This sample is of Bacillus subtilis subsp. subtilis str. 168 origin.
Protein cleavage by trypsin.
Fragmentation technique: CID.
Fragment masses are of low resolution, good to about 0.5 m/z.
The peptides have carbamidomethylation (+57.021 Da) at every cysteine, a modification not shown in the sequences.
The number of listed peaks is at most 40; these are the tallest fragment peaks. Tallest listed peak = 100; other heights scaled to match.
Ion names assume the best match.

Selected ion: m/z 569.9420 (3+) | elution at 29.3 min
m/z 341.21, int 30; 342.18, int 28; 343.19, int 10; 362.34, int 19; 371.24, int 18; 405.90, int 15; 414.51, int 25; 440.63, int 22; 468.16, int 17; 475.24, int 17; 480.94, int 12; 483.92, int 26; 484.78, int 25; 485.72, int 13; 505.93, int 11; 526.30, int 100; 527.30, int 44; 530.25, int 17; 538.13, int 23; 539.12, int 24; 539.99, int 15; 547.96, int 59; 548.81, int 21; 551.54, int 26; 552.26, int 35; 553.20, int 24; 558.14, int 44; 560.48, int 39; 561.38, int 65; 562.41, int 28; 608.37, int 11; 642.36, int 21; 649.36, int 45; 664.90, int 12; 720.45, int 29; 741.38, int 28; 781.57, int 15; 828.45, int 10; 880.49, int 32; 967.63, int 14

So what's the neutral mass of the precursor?
By the relation M = (m/z − 1.00728) × 3, M is 1706.804 Da.

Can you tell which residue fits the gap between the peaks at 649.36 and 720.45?
The step is 71.09; alanine (A) has residue mass 71.04 and matches it.

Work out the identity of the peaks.
  362.34 y3
  371.24 b6(2+)
  405.90 b7-18(2+)
  440.63 y8(2+)
  475.24 y4
  530.25 b9(2+)
  562.41 y5
  608.37 b11-18(2+)
  642.36 b5
  649.36 y6
  664.90 b12-18(2+)
  720.45 y7
  741.38 b6
  781.57 b14(2+)
  828.45 b7
  880.49 y8
  967.63 y9

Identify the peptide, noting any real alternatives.
VHQYNVSCASSISQK
P(correct): 99%

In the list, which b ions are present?
b5, b6, b7, b9 and b14.

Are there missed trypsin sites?
It has none.

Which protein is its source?
Probable N-acetyl-LL-diaminopimelate aminotransferase (dapX, P16524), residues 256 to 270.

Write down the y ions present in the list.
y3, y4, y5, y6, y7, y8 and y9.